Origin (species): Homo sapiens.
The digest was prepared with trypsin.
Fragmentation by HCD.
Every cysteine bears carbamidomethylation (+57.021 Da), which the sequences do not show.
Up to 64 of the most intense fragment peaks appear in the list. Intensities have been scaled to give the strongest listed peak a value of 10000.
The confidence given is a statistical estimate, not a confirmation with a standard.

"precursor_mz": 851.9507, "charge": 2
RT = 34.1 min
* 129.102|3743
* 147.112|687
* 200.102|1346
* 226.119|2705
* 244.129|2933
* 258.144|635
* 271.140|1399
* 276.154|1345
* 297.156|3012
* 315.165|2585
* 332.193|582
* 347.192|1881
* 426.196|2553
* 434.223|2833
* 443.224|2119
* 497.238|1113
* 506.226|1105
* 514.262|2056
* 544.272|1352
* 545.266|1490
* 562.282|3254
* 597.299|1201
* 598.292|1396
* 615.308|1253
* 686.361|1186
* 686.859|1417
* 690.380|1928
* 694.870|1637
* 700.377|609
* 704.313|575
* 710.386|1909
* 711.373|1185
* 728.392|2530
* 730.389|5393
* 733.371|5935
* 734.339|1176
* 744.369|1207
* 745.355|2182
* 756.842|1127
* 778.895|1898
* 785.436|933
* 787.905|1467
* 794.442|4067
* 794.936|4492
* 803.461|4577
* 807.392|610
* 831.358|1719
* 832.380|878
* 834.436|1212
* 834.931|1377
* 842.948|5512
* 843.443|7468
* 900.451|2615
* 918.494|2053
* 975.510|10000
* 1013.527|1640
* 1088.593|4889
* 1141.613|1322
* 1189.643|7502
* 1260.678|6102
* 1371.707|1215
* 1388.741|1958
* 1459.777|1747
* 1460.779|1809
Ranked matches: {"DKAQATLGDLKQSAEK": "confident, 99%"}
Modifications: none
Theoretical neutral mass: 1701.8897 Da
Protein: Complexin-3 (CPLX3, Q8WVH0)
Residues: 139-154
Protein's organism: Homo sapiens
Observed mass: 1701.887 Da
Ions assigned: 147.112 y1, 276.154 y2, 347.192 y3, 434.223 y4, 562.282 y5, 690.380 y6, 803.461 y7, 918.494 y8, 975.510 y9, 1088.593 y10, 1189.643 y11, 1260.678 y12, 1388.741 y13, 694.870 y13++, 1459.777 y14, 730.389 y14++, 794.442 y15++, 244.129 b2, 315.165 b3, 443.224 b4, 514.262 b5, 615.308 b6, 728.392 b7, 900.451 b9, 1013.527 b10, 1141.613 b11, 778.895 b15++, 129.102 y1-H2O, 258.144 y2-H2O, 544.272 y5-H2O, 1371.707 y13-NH3, 686.361 y13-NH3++, 226.119 b2-H2O, 297.156 b3-H2O, 426.196 b4-NH3, 497.238 b5-NH3, 597.299 b6-H2O, 710.386 b7-H2O, 711.373 b7-NH3, 842.948 p-H2O++, 843.443 p-NH3++, 200.102 int AQ, 271.140 int AQA, 686.859 y13-NH3++ iso1, 794.936 y15++ iso1, 1460.779 y14 iso1